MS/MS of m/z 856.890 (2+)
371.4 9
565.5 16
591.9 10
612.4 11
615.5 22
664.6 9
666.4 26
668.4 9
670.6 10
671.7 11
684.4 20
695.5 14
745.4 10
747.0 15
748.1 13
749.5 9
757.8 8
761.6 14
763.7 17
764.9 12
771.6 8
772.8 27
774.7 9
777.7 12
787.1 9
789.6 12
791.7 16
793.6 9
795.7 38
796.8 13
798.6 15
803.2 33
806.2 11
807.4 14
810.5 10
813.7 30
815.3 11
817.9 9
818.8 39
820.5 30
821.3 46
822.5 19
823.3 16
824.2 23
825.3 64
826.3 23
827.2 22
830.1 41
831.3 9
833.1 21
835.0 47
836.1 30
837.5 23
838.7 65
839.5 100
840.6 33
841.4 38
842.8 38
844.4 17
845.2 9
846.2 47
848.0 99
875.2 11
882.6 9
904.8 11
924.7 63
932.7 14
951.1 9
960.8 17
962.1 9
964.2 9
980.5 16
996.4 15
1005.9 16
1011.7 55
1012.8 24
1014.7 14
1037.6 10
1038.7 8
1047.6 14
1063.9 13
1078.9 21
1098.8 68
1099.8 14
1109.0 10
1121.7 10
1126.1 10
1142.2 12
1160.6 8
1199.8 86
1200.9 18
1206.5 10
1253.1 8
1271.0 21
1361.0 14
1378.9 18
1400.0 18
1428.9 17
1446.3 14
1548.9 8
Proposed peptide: ALEEATSSEETTESTK 99%
Modifications: none
Formula: C68H113N17O34
Intensity explained: 29%
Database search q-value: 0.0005
From protein: Uncharacterized protein (SELMODRAFT_153968, D8S0R8)
Residues: 328-343
Protein's organism: Selaginella moellendorffii
What each peak is: 565.5 [y5] | 666.4 [y6] | 795.7 [y7] | 924.7 [y8] | 1011.7 [y9] | 1098.8 [y10] | 1199.8 [y11] | 1400.0 [y13] | 615.5 [b6] | 789.6 [b8] | 1047.6 [b10] | 1378.9 [b13] | 771.6 [b8-18] | 1548.9 [b15-18] | 848.0 [precursor-18(2+)] | 796.8 [y7 M+1] | 1012.8 [y9 M+1] | 1099.8 [y10 M+1] | 1200.9 [y11 M+1]

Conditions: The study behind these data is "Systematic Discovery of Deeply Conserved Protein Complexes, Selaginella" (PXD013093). Source species: Selaginella moellendorffii. Protease: trypsin. The peptides were measured on Orbitrap Fusion Lumos. Fragments were measured at unit resolution, so match them within 0.5 m/z.